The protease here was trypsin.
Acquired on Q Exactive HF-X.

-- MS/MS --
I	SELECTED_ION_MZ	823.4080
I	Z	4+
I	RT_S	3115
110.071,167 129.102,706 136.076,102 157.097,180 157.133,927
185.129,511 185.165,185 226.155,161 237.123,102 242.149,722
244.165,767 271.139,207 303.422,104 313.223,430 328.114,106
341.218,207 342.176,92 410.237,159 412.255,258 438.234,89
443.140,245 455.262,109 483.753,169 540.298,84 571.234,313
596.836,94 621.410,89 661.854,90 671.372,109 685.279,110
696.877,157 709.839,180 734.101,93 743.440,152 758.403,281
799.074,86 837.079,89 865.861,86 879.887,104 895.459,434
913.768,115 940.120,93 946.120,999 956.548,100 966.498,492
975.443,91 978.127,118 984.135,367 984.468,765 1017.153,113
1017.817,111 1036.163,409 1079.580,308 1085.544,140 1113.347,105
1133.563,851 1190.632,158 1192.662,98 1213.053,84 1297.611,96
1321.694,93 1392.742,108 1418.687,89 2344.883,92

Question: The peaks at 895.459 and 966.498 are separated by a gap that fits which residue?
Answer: A gap of 71.039 fits alanine (A), residue mass 71.037.

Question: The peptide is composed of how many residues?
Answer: A total of 33 residues.

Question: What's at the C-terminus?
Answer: K, that is, lysine.

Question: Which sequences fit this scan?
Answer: ALGVNPDDDKPSGSSDETLAELIAHSSTAPAPK, 0.99

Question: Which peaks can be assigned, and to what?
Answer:
- 110.071: immonium H
- 129.102: y1-H2O
- 157.097: internal GV
- 157.133: a2
- 185.129: b2
- 226.155: y2-H2O
- 242.149: b3
- 244.165: y2
- 271.139: internal GVN
- 313.223: a4
- 328.114: internal PDD
- 341.218: b4
- 412.255: y4
- 438.234: b5-NH3
- 443.140: internal PDDD
- 455.262: b5
- 483.753: y10^2
- 540.298: y11^2
- 571.234: internal PDDDK
- 596.836: y12^2
- 671.372: y7
- 696.877: y14^2
- 758.403: y8
- 837.079: y25^3
- 895.459: y9
- 913.768: y27^3
- 946.120: y28^3
- 966.498: y10
- 984.135: y29^3
- 984.468: y29^3 iso1
- 1017.153: y30^3
- 1036.163: y31^3
- 1079.580: y11
- 1133.563: y23^2
- 1192.662: y12
- 1392.742: y14
- 1418.687: y28^2

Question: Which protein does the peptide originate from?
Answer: Long-chain-fatty-acid--CoA ligase FadD13 (fadD2, P95227, Mycobacterium tuberculosis), residues 184 to 216.